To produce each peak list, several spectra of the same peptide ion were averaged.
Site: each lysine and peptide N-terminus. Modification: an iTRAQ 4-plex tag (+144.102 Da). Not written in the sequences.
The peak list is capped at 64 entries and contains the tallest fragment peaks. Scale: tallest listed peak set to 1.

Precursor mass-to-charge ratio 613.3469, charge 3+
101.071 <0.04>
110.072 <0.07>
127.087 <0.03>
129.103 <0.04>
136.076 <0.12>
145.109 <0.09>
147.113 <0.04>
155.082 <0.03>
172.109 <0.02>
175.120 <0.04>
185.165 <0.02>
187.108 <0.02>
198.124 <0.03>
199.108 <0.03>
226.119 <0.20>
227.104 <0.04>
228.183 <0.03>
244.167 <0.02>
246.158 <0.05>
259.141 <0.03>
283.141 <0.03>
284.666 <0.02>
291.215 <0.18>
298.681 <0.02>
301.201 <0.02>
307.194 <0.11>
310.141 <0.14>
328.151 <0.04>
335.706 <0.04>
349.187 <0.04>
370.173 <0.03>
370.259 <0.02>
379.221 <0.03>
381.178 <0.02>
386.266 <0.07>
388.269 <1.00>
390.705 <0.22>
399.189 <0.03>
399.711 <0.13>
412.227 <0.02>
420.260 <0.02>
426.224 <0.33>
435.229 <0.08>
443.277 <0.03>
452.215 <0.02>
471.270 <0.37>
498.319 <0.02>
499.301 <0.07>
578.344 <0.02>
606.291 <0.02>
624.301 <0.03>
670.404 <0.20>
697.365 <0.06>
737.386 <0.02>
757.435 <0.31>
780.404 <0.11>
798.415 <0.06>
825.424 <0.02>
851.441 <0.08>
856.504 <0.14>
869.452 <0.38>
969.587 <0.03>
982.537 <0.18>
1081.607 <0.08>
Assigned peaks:
mz,ion
101.071,Q immonium
127.087,internal GP-CO
145.109,whole tag
155.082,internal GP
187.108,internal VS
198.124,internal PQ-CO
199.108,internal PE-CO
226.119,internal PQ
227.104,internal PE
246.158,b1
283.141,internal GPQ
291.215,y1
298.681,y4-NH3²⁺
307.194,y4²⁺
310.141,internal PET-H2O
328.151,internal PET
335.706,y5²⁺
370.173,internal SGPQ
370.259,y2-H2O
379.221,y6²⁺
388.269,y2
399.189,internal PETA
443.277,a3
452.215,internal PQPE
471.270,b3
498.319,y3-H2O
499.301,y3-NH3
624.301,internal PQPETA
670.404,y5
697.365,b5
757.435,y6
780.404,b6-H2O
798.415,b6
851.441,b7-H2O
856.504,y7
869.452,b7
969.587,y8
982.537,b8
1081.607,b9
Peptide: TPQPETAIVSGPQPK
Est. probability: 99%
PTMs: only the fixed ones | Elemental formula: C76[13C]6H136N20[15N]2O25 | Calculated monoisotopic mass: 1837.0189 Da | Share of listed intensity explained: 75% | Bonds covered: 11 of 14

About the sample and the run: The analysed material came from Plasmodium falciparum. Peptides were fragmented with HCD.